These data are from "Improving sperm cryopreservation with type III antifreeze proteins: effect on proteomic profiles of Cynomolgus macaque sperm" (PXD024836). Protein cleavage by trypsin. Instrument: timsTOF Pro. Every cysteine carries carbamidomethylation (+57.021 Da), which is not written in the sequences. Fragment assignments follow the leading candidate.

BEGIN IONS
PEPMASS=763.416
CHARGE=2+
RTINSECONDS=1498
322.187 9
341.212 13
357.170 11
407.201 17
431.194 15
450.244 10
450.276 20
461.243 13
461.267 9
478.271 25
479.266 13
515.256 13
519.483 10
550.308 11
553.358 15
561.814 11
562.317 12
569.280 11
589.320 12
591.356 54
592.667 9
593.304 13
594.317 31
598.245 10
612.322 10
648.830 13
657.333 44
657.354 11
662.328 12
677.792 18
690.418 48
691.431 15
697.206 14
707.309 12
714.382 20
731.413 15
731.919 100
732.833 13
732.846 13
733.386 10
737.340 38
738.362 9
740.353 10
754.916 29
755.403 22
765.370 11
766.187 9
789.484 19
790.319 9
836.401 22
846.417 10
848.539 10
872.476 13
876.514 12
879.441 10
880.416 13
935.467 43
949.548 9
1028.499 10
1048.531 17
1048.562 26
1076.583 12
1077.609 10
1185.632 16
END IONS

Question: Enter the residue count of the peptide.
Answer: It contains 14 residues.

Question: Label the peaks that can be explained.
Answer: 450.244 = y(4); 737.340 = y(7) +SAE; 836.401 = y(8) +V; 935.467 = y(9) +V; 1048.562 = y(10) +L; 1185.632 = y(11) +H; 593.304 = y(11)++; 657.354 = y(12)++ +Q; 341.212 = b(3) +VLQ; 478.271 = b(4) +H; 591.356 = b(5) +L; 690.418 = b(6) +V; 789.484 = b(7) +V; 876.514 = b(8) +S; 1076.583 = b(10) +AE; 612.322 = b(11)++ +M(ox); 648.830 = y(12)-NH3++; 461.243 = b(4)-NH3; 450.276 = a(4); 731.413 = prec-CH4SO++; 754.916 = prec-NH3++

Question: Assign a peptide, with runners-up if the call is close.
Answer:
1. VLQHLVVSAEM(ox)VGK: almost certain, 99%

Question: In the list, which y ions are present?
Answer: y4, y7, y8, y9, y10, y11 and y12.

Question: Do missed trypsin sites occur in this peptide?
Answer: There are none.

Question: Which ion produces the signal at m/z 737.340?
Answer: m/z 737.340 is labelled y(7), which refers to the last 7 residues (SAEMVGK), charge 1+.

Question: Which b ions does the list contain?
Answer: b3, b4, b5, b6, b7, b8, b10 and b11.